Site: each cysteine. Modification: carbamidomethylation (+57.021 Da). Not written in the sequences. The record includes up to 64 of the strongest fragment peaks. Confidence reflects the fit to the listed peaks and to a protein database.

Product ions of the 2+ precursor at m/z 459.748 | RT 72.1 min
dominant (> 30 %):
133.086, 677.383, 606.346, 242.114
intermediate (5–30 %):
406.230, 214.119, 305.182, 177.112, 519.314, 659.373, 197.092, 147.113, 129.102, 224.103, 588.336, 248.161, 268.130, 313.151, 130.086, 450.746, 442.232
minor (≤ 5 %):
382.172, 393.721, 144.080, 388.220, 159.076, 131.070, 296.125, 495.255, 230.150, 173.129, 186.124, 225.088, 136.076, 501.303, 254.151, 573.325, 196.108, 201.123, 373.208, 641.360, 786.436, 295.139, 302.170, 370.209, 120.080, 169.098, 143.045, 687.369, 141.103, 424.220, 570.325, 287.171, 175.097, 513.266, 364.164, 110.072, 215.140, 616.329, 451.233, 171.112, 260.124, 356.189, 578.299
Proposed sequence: [Formyl]-NVASLTGTK [likely, 65%]
Assignments: 129.10 y1-H2O, 130.09 y1-NH3, 143.05 b1, 147.11 y1, 159.08 int. AS, 171.11 int. VA, 173.13 int. SL-CO, 201.12 int. SL, 214.12 a2, 215.14 int. LT, 224.10 b2-H2O, 225.09 b2-NH3, 230.15 y2-H2O, 242.11 b2, 248.16 y2, 260.12 int. TGT, 287.17 y3-H2O, 295.14 b3-H2O, 296.13 b3-NH3, 302.17 int. SLT, 305.18 y3, 313.15 b3, 373.21 int. ASLT, 382.17 b4-H2O, 388.22 y4-H2O, 406.23 y4, 450.75 parent-H2O(2+), 451.23 parent-NH3(2+), 495.26 b5-H2O, 501.30 y5-H2O, 513.27 b5, 519.31 y5, 588.34 y6-H2O, 606.35 y6, 659.37 y7-H2O, 677.38 y7

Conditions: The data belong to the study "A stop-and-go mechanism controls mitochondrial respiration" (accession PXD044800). The sample was sourced from Saccharomyces cerevisiae. Sample conditions: material: mitochondria. Protease for the digest: trypsin. Data acquired on Orbitrap Exploris 480.